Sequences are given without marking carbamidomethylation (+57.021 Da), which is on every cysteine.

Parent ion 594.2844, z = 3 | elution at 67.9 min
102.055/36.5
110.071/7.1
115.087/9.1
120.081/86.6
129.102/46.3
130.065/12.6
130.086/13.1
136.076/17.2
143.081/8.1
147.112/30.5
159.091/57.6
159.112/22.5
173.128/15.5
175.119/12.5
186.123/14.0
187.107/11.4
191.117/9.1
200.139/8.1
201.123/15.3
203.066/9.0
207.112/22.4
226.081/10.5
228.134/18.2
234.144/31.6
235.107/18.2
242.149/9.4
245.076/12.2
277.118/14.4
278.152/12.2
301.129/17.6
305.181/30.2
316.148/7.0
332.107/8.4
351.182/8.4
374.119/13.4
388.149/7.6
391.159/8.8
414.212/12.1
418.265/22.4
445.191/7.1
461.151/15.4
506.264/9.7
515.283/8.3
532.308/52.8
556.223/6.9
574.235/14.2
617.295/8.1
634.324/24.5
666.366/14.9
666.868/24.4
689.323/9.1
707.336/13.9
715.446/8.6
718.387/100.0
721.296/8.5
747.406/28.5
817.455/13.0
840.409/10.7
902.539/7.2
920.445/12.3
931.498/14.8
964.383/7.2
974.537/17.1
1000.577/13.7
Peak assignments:
mz,ion
147.112,y1
234.144,y2
305.181,y3
418.265,y4
532.308,y5
718.387,y6
817.455,y7
931.498,y8
201.123,b2
316.148,b3
445.191,b4
574.235,b5
721.296,b6
964.383,b8
129.102,y1-H2O
130.086,y1-NH3
515.283,y5-NH3
351.182,y6-NH3++
556.223,b5-H2O
173.128,a2
200.139,internal NL-CO
203.066,internal SD
228.134,internal NL
245.076,internal DE
277.118,internal EF
301.129,internal WN
332.107,internal SDE
374.119,internal DEE
391.159,internal FEN
414.212,internal WNL
461.151,internal SDEE
102.055,immonium E
120.081,immonium F
159.091,immonium W
Plausible peptides:
1. LSDEEFENVWNLASK | 99%
Mass error: -0.1 ppm; Cleavages seen: 13 of 14; From protein: EF-hand domain-containing family member B (EFHB, Q8N7U6); Measured neutral mass: 1779.831 Da; Stretches of unproven order: L1-S2

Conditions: Organism(s): Homo sapiens. Conditions of this sample: material: ejaculated spermatozoa. Protease used: trypsin. Note that fragmentation was by HCD.